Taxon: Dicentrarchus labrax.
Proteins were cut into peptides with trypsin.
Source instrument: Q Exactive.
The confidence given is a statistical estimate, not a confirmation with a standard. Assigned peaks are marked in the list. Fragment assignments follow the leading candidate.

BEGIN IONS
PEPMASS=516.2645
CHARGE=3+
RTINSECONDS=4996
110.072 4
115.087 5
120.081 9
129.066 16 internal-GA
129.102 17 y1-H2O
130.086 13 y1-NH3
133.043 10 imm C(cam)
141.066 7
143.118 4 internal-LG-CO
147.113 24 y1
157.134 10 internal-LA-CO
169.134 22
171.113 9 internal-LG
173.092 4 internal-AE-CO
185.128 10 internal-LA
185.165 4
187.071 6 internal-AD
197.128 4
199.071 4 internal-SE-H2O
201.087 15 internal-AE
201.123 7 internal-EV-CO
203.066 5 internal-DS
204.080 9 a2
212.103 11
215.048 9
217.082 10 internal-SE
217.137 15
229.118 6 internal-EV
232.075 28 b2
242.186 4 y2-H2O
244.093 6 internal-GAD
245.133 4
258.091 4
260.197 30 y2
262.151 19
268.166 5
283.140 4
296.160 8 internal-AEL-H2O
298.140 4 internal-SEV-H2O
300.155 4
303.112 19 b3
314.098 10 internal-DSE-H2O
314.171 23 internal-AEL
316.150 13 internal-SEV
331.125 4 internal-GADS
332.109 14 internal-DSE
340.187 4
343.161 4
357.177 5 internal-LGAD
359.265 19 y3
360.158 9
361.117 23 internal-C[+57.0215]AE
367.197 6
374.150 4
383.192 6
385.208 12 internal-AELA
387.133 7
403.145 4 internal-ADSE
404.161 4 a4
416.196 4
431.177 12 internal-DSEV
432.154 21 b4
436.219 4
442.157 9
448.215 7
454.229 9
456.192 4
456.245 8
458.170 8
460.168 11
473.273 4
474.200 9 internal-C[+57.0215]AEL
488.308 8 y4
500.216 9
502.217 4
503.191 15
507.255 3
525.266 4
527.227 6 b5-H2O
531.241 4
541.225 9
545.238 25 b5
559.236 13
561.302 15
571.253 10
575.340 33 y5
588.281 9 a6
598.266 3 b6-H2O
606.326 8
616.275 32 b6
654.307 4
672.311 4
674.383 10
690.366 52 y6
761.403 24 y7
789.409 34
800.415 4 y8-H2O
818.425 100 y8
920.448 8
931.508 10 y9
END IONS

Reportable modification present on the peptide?
Yes, this peptide has carbamidomethylation on C2.

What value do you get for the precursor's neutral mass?
Neutral mass = 3 × (m/z − 1.00728) = 1545.772 Da.

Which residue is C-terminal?
K, that is, lysine.

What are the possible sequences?
AC[+57.0215]AELALGADSEVLK, confident

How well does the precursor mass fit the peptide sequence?
The calculated m/z comes out at 516.2642, for an error of +0.5 ppm.

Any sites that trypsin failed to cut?
No, none.

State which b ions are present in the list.
b2, b3, b4, b5 and b6.